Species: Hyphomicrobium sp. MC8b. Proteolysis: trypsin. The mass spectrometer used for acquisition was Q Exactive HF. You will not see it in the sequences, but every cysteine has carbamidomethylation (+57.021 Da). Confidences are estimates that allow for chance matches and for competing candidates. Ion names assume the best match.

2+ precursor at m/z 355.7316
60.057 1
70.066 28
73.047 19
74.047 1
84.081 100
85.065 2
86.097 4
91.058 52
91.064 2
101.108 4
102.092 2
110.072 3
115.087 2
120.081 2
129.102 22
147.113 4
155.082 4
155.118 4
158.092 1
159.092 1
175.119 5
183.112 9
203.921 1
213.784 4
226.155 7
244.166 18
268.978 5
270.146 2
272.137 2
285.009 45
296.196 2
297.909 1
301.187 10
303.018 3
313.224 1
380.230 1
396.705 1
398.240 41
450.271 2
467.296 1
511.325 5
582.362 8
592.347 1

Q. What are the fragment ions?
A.
147.113  y1
244.166  y2
301.187  y3
398.240  y4
511.325  y5
582.362  y6
313.224  b3
467.296  b5
129.102  y1-H2O
226.155  y2-H2O
380.230  y4-H2O
183.112  b2-NH3
296.196  b3-NH3
450.271  b5-NH3
101.108  a1
70.066  imm P
84.081  imm K-NH3
86.097  imm L/I

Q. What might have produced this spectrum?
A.
1. KALPGPK, probability 99%

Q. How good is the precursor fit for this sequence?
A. Using the theoretical m/z of 355.7316, one obtains an error of 0.0 ppm.

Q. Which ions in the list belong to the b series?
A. b3 and b5.

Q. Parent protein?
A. ATP-dependent Clp protease ATP-binding subunit ClpA (SAMN04488557_0959, A0A1I7N0T6, Hyphomicrobium facile), residues 790 to 796 (not unique: other genes encoding it, 1).

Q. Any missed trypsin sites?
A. 1 in total, after K1.